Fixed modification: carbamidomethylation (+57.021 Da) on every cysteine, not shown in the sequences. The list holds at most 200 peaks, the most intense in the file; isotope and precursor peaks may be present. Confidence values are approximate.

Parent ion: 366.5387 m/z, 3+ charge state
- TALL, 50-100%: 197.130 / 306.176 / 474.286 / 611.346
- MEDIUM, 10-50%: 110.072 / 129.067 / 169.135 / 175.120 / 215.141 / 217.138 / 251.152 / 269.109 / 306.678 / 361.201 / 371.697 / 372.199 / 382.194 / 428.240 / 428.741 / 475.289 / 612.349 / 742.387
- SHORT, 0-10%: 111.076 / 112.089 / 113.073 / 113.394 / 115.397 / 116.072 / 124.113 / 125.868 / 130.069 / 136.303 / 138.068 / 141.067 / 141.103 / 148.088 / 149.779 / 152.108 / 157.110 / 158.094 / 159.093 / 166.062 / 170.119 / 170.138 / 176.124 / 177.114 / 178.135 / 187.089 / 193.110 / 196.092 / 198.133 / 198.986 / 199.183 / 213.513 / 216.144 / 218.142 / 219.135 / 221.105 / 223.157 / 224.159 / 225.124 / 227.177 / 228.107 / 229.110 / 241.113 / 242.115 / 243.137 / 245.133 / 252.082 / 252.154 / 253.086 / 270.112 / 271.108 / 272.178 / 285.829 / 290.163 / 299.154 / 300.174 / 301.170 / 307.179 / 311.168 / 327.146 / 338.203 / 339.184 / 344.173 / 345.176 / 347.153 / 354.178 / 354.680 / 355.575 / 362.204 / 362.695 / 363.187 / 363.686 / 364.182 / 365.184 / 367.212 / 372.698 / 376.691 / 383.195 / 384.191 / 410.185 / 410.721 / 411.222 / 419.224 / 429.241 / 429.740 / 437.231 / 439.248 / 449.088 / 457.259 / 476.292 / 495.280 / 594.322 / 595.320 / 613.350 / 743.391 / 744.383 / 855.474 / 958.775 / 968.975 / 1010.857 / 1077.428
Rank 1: EILMHLWR
Estimated confidence: secure
Alternatives: nothing close
Modifications: none
Molecular formula: C51H80N14O11S
Calculated mass: 1096.5852 Da
Precursor error: +8.3 ppm
Organism: Homo sapiens
Observed mass: 1096.594 Da
Peaks accounted for: imm(H) (110.072), imm(H)+i (111.076), imm(R-NH3) (112.089), y1-H2O (157.110), y1-NH3 (158.094), imm(W) (159.093), y1 (175.120), y1+i (176.124), internal IL-CO (199.183), a2 (215.141), a2+i (216.144), internal LM-CO (217.138), internal LM-CO+i (218.142), internal HL-CO (223.157), internal HL-CO+i (224.159), b2-H2O (225.124), internal IL (227.177), internal MH-CO (241.113), internal MH-CO+i (242.115), b2 (243.137), internal LM (245.133), internal HL (251.152), internal HL+i (252.154), internal MH (269.109), internal MH+i (270.112), internal LW-CO (272.178), y6(3+) (285.829), internal LW (300.174), y4(2+) (306.176), y4(2+)+i (306.678), y4(2+)+2i (307.179), y2-NH3 (344.173), y2-NH3+i (345.176), y2 (361.201), y2+i (362.204), y5-NH3(2+) (363.187), y5-NH3(2+)+i (363.686), y5(2+) (371.697), y5(2+)+i (372.199), y5(2+)+2i (372.698), internal LMH (382.194), internal LMH+i (383.195), y6(2+) (428.240), y6(2+)+i (428.741), y6(2+)+2i (429.241), y6(2+)+3i (429.740), internal HLW (437.231), y3-NH3 (457.259), y3 (474.286), y3+i (475.289), y3+2i (476.292), internal ILMH (495.280), y4-NH3 (594.322), y4 (611.346), y4+i (612.349), y4+2i (613.350), y5 (742.387), y5+i (743.391), y6 (855.474)

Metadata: Source species: Homo sapiens. Fragmentation by HCD.